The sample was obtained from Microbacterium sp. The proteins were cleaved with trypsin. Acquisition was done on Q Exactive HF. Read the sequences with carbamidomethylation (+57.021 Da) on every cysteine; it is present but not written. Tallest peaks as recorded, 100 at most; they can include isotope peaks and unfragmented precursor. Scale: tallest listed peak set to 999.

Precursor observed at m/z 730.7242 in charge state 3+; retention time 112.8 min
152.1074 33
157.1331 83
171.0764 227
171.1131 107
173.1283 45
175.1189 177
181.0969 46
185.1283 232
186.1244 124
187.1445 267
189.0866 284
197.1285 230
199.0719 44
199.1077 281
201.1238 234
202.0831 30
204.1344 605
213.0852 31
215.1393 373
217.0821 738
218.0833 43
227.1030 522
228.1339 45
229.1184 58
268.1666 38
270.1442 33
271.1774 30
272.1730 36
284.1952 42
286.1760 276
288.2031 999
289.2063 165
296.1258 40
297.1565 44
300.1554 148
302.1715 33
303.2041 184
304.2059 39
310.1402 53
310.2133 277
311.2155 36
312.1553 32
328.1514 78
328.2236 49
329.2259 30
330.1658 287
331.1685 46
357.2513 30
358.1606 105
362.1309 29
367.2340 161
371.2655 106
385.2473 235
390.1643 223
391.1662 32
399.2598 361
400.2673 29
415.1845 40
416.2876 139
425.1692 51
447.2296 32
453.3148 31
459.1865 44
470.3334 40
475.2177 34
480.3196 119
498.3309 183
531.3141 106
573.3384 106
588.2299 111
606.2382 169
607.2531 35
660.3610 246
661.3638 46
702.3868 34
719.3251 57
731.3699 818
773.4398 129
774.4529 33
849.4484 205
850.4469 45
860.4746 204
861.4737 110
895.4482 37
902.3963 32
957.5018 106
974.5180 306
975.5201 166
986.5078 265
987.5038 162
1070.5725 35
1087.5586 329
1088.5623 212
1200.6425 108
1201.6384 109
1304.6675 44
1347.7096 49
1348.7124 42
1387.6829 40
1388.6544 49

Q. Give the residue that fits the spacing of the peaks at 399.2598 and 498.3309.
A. That is a gap of 99.0711, so it matches valine (V) (residue mass 99.0684).

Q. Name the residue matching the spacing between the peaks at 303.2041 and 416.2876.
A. The match is leucine or isoleucine (L/I): gap 113.0835, residue mass 113.0841.

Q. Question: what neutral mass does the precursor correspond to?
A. The value is 2189.151 Da, the product of (m/z − 1.00728) and 3.

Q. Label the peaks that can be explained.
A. 204.1344 is y2 +GK; 303.2041 is y3 +V; 152.1074 is y3++; 416.2876 is y4 +L; 531.3141 is y5 +D; 660.3610 is y6 +E; 773.4398 is y7 +I; 860.4746 is y8 +S; 215.1393 is b2 +LT; 328.2236 is b3 +L; 399.2598 is b4 +A; 498.3309 is b5 +V; 974.5180 is b9; 186.1244 is y2-H2O; 286.1760 is y3-NH3; 957.5018 is y9-NH3; 1070.5725 is y10-NH3; 197.1285 is b2-H2O; 310.2133 is b3-H2O; 480.3196 is b5-H2O; 187.1445 is a2; 371.2655 is a4; 470.3334 is a5; 268.1666 is int AVP; 284.1952 is int LAV; 358.1606 is int IED; 385.2473 is int TLAV; 390.1643 is int PEY; 606.2382 is int PEYSE; 719.3251 is int PEYSEL; 304.2059 is y3 M+1; 311.2155 is b3-H2O M+1; 391.1662 is int PEY M+1; 400.2673 is b4 M+1; 661.3638 is y6 M+1; 861.4737 is y8 M+1; 975.5201 is b9 M+1

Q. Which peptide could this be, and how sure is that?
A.
* LTLAVPEYSELNSIEDLVGK: confident, 99%
Apparently also in the isolation window: TDIADPTEFLTHFEGLDLR/3 at m/z 730.69, with 175.1189 is y1; 217.0821 is b2; 288.2031 is y2; 330.1658 is b3; 573.3384 is y5; 849.4484 is y7; 986.5078 is y8; 1087.5586 is y9; 1200.6425 is y10; 1347.7096 is y11